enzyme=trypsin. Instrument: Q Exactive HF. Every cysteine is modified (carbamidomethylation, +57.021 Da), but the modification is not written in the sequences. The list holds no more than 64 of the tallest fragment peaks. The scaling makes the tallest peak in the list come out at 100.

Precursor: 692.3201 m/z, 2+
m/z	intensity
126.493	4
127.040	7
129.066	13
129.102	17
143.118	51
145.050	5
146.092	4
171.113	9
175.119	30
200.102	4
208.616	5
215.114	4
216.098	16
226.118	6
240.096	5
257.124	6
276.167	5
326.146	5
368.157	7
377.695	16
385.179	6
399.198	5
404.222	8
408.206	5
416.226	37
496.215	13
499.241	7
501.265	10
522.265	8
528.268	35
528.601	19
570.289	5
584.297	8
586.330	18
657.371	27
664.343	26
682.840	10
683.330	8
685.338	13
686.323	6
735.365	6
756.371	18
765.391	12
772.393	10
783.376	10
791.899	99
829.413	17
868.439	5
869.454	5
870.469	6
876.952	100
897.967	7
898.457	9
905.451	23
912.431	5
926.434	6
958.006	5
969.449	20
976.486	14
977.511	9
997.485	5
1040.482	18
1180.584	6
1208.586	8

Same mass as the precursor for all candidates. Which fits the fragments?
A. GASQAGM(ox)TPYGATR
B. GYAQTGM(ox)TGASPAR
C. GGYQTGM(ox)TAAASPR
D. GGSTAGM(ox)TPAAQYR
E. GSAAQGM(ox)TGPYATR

Which one? A, GASQAGM(ox)TPYGATR. The number of matched b and y ions is 10 for A, 1 for B, 1 for C, 1 for D and 7 for E.

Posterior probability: 99%
Fragment matches: 175.119 [y1 +R], 276.167 [y2 +T], 404.222 [y4 +GA], 664.343 [y6 +PY], 765.391 [y7 +T], 912.431 [y8 +M(ox)], 969.449 [y9 +G], 1040.482 [y10 +A], 129.066 [b2 +GA], 216.098 [b3 +S], 905.451 [y9-CH4SO], 976.486 [y10-CH4SO], 326.146 [b4-H2O]